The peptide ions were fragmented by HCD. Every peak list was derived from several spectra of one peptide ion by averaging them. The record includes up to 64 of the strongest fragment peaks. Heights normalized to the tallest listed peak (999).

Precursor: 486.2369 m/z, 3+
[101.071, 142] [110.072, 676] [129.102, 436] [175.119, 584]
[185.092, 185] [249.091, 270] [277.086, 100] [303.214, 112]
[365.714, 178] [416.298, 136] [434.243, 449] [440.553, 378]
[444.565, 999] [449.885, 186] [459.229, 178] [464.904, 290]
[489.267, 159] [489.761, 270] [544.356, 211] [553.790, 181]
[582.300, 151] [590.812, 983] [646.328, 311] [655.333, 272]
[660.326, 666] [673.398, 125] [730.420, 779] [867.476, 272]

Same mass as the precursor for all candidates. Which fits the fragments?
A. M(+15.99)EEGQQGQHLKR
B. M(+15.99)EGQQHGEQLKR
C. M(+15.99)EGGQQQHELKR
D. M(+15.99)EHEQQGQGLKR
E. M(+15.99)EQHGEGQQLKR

Answer: B (M(+15.99)EGQQHGEQLKR). Matching b and y ions: 6 for A, 12 for B, 6 for C, 6 for D and 7 for E.

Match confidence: near certain
Matched peaks: y1 (175.119), y2 (303.214), y3 (416.298), y4 (544.356), y5 (673.398), y6 (730.420), y6^2+ (365.714), y7 (867.476), y7^2+ (434.243), y10^2+ (590.812), y11^2+ (655.333), b2 (277.086), y8-18^2+ (489.267), y8-17^2+ (489.761), y9-17^2+ (553.790), y10-17^2+ (582.300), y11-18^2+ (646.328), a2 (249.091), prec-64^3+ (464.904), immonium Q (101.071), immonium H (110.072)